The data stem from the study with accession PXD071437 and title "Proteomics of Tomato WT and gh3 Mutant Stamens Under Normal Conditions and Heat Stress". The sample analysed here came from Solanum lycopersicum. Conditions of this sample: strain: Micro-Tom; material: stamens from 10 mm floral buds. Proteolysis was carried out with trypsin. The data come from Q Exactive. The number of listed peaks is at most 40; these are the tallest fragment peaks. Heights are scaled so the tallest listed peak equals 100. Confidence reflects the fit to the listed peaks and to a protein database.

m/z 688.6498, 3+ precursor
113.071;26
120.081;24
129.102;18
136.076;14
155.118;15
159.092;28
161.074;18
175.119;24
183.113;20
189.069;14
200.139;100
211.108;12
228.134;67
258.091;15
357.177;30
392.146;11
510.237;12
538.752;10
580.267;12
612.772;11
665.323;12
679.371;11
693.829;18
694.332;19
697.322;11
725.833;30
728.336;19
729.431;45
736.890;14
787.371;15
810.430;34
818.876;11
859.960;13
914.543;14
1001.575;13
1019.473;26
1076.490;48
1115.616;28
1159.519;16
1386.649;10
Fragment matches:
y1 +R: 175.119
y8: 1019.473
y8^2+: 510.237
y9 +G: 1076.490
y9^2+: 538.752
y12^2+ +GLM[Oxidation]: 697.322
y14^2+ +WG: 818.876
b2 +NL: 228.134
b3 +E: 357.177
b7: 728.336
b14^2+: 725.833
y12-CH4SO^2+: 665.323
b2-NH3: 211.108
a2: 200.139
Imm-F: 120.081
Imm-Y: 136.076
Imm-W: 159.092
Proposed sequence: NLEAWGGLM[Oxidation]GPGHNYFER
Conf.: 99%
Monoisotopic mass: 2062.9319 Da | Precursor error: -2.1 ppm | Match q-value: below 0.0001 | From protein: PLAT domain-containing protein (LOC101262805, A0A3Q7G505) | Residues: 71-88 | Order taken from the database: N1-L2, W5-G6, L8-M9, P11-N14, Y15-E17
Further peaks fit a co-eluting peptide: GMSAVFDEINSGKPVTSGLR [z=3] - b2 189.069, y7 729.431, y9 914.543, y10 1001.575, y11 1115.616